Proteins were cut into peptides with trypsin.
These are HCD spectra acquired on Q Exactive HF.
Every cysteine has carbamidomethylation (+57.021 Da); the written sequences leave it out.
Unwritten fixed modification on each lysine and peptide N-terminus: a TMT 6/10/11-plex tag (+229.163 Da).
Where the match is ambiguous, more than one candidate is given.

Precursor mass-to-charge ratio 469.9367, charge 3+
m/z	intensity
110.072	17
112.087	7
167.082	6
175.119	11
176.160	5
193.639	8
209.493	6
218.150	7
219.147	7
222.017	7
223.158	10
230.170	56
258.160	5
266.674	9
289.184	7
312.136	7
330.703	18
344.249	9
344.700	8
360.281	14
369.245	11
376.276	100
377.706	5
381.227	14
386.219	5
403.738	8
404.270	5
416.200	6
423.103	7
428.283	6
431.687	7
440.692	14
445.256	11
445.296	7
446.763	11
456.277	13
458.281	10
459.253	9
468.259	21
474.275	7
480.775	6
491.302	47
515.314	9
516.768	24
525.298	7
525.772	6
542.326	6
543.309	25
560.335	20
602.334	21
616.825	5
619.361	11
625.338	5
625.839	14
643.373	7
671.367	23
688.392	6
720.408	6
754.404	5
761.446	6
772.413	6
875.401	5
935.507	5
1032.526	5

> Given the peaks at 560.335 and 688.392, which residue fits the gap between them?
For a gap of 128.057, the match is glutamine (Q), with residue mass 128.059.

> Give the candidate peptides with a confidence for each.
RSSQTQN(+0.98)K
Estimated probability: 0.99

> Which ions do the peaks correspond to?
y1 +K 376.276
y2 +N(+0.98) 491.302
y3 +Q 619.361
y4 +T 720.408
y6 +SQ 935.507
b1++ +R 193.639
b3 +SS 560.335
b4 +Q 688.392
b4++ 344.700
b6++ +TQ 459.253
b7 +N(+0.98) 1032.526
b7++ 516.768
y2-NH3 474.275
y3-NH3 602.334
b2-NH3 456.277
b3-H2O 542.326
b3-NH3 543.309
b4-NH3 671.367
b5-NH3 772.413
b5-H2O++ 386.219
imm. R-NH3 112.087
intact tag 230.170

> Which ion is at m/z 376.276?
m/z 376.276: y1, the last residue (K), charge 1+.